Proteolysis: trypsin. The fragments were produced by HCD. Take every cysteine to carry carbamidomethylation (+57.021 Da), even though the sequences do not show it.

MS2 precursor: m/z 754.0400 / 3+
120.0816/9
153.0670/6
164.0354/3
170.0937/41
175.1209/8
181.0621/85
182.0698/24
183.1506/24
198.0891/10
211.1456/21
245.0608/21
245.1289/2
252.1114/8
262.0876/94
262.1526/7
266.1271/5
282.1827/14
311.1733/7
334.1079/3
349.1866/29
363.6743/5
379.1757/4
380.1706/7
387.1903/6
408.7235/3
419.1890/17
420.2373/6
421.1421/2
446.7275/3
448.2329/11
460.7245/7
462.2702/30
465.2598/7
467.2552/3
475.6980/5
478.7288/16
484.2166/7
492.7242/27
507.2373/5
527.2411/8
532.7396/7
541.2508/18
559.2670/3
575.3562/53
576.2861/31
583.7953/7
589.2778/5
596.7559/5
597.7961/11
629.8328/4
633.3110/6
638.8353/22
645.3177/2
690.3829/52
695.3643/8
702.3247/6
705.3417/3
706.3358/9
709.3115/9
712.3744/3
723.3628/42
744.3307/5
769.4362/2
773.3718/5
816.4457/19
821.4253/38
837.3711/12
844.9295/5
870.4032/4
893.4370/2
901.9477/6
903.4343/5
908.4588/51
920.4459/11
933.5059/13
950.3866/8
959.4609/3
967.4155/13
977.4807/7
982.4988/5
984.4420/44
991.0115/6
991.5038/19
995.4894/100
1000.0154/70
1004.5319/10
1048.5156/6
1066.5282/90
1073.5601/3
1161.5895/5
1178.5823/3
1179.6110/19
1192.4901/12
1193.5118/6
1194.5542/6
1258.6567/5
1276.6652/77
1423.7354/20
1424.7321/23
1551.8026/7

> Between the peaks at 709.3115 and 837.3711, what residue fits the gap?
It works out to 128.0596, which fits glutamine (Q) (residue mass 128.0586).

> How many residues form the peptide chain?
20 residues.

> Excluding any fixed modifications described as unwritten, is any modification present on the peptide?
Yes. The peptide carries the following: oxidation on M2.

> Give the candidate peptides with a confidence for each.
{"NM[Oxidation]PVNHQFPLASSMDLLSSR": "99%"}

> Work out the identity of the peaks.
y9+ 995.4894 | b2+ 262.0876 | y10+ 1066.5282 | y12+ 1276.6652 | y18++ 1000.0154 | y5+ 575.3562 | y6+ 690.3829 | y8+ 908.4588 | b8+ 984.4420 | int PVNHQF 723.3628 | y7+ 821.4253 | y4+ 462.2702 | y3+ 349.1866 | b8++ 492.7242 | int PL-CO 183.1506 | y13+ M+1 1424.7321 | y12++ 638.8353 | int PL 211.1456 | b2-NH3+ 245.0608 | y13+ 1423.7354 | y18-NH3++ 991.5038 | y11+ 1179.6110 | b9++ 541.2508 | b7++ 419.1890 | int PLA 282.1827 | b8-NH3+ 967.4155 | b7+ 837.3711 | int PVNH 448.2329 | b8-CH4SO+ 920.4459 | b10++ 597.7961 | b2-CH4SO+ 198.0891 | b6+ 709.3115 | Imm-F 120.0816 | int NHQF 527.2411 | y1+ 175.1209 | int NH 252.1114 | int NHQ 380.1706 | int PVN 311.1733 | y2+ 262.1526 | b8-NH3++ 484.2166 | b9-NH3++ 532.7396 | y14+ 1551.8026 | y9-H2O+ 977.4807 | y18-H2O++ 991.0115 | y16++ 901.9477 | b11++ 633.3110 | y10-H2O+ 1048.5156 | y15++ 844.9295 | y12-H2O+ 1258.6567 | b10-NH3++ 589.2778 | int HQ 266.1271 | b7-CH4SO+ 773.3718 | y12-H2O++ 629.8328 | int SMD 334.1079 | y13++ 712.3744 | b6-CH4SO+ 645.3177 | int SSMD 421.1421 | y2-NH3+ 245.1289 | y16-NH3++ 893.4370

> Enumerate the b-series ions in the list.
b2, b6, b7, b8, b9, b10 and b11.

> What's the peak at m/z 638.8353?
The ion y12++ accounts for m/z 638.8353: the last 12 residues (PLASSMDLLSSR), charge 2+.